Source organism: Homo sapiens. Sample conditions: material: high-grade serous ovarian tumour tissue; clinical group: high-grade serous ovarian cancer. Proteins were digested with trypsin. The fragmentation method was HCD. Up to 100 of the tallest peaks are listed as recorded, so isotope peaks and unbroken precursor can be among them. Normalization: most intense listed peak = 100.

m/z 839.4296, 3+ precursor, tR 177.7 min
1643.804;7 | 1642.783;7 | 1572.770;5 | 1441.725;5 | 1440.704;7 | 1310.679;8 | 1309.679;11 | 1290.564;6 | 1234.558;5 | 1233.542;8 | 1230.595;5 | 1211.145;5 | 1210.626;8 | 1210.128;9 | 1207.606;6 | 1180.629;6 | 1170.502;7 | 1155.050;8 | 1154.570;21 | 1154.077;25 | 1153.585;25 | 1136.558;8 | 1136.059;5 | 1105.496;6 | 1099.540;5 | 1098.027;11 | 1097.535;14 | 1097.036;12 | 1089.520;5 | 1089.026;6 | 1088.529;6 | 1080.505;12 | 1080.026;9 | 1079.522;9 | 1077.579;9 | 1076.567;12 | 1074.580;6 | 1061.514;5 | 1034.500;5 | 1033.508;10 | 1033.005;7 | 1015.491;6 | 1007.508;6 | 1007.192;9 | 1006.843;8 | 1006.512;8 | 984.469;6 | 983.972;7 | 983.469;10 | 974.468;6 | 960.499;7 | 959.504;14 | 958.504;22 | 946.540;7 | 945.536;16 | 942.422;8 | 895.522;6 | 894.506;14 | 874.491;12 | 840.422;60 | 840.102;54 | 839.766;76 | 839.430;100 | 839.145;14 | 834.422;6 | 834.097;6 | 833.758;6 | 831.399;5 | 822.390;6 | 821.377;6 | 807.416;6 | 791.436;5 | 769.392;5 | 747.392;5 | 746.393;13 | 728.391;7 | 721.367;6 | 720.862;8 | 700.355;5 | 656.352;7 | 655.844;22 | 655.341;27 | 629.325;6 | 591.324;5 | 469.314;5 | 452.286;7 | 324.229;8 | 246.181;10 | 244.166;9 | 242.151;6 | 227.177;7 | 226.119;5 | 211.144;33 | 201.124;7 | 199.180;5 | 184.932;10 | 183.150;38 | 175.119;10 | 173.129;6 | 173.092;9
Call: PLLQVSRQEEEMMAKEEELVK
Estimated probability: 0.99
Lower-ranked matches: none in contention
Calculated monoisotopic mass: 2515.2662 Da | Precursor error: +0.3 ppm | Explained intensity: 64% | Cleavages seen: 13 of 20 | From protein: Myosin-9 (MYH9, P35579) | Residues: 836-856
Assignments: 183.150 a2, 199.180 internal LL-CO, 211.144 b2, 227.177 internal LL, 242.151 internal LQ, 246.181 y2, 324.229 b3, 452.286 b4, 655.341 b11 2+, 655.844 b11 2+ M+1, 720.862 b12 2+, 721.367 b12 2+ M+1, 728.391 y6-H2O, 746.393 y6, 747.392 y6 M+1, 839.430 precursor 3+, 839.766 precursor 3+ M+1, 840.102 precursor 3+ M+2, 874.491 y7, 945.536 y8, 946.540 y8 M+1, 974.468 y16-H2O 2+, 983.469 y16 2+, 983.972 y16 2+ M+1, 984.469 y16 2+ M+2, 1033.005 y17 2+, 1033.508 y17 2+ M+1, 1076.567 y9, 1077.579 y9 M+1, 1079.522 b18 2+, 1080.026 b18 2+ M+1, 1088.529 y18-NH3 2+, 1089.026 y18-NH3 2+ M+1, 1089.520 y18-NH3 2+ M+2, 1097.036 y18 2+, 1097.535 y18 2+ M+1, 1098.027 y18 2+ M+2, 1136.059 b19 2+, 1136.558 b19 2+ M+1, 1153.585 y19 2+, 1154.077 y19 2+ M+1, 1154.570 y19 2+ M+2, 1180.629 b10, 1207.606 y10, 1210.128 y20 2+, 1210.626 y20 2+ M+1, 1309.679 b11, 1310.679 b11 M+1, 1440.704 b12, 1642.783 b14